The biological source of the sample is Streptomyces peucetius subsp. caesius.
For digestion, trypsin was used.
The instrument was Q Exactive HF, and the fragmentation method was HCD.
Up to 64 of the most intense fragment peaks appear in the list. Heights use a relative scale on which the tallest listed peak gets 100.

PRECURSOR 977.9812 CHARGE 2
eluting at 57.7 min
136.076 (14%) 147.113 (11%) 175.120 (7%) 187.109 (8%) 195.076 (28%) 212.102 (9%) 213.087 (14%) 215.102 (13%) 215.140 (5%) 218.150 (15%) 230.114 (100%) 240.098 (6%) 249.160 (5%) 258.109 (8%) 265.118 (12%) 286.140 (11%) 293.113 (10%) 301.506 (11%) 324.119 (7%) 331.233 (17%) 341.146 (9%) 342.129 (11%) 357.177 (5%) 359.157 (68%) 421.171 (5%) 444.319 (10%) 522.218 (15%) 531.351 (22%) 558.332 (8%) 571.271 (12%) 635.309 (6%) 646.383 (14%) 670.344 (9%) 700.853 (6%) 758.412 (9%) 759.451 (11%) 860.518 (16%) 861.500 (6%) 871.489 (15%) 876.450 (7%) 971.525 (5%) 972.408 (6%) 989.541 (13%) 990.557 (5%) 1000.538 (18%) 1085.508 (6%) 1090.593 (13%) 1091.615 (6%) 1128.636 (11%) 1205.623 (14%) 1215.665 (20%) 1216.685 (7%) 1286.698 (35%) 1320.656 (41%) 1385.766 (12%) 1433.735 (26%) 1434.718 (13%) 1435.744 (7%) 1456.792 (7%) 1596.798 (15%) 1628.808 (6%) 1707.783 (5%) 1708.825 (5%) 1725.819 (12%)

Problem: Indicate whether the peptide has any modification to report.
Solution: No modifications to list.

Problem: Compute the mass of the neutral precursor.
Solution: A neutral mass of 1953.948 Da follows from (m/z − 1.00728) × 2.

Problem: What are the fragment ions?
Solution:
b2	230.114
b3	359.157
y12	1320.656
y13	1433.735
y5	531.351
y3	331.233
y8	860.518
y14	1596.798
y2	218.150
b4	522.218
y11	1205.623
y6	646.383
b2-17	213.087
imm Y	136.076
y9	989.541
y10	1090.593
internal EY-28	265.118
y15	1725.819
y1	147.113
b3-17	342.129
y7	759.451
y4	444.319
internal EY	293.113
b3-18	341.146
b2-18	212.102
internal QE	258.109
b5	635.309
internal QE-18	240.098
internal QEY	421.171
y9-18	971.525
y15-17	1708.825
internal TL	215.140

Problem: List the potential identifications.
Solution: {"TQEYLDDTETLDSILAK": "99%"}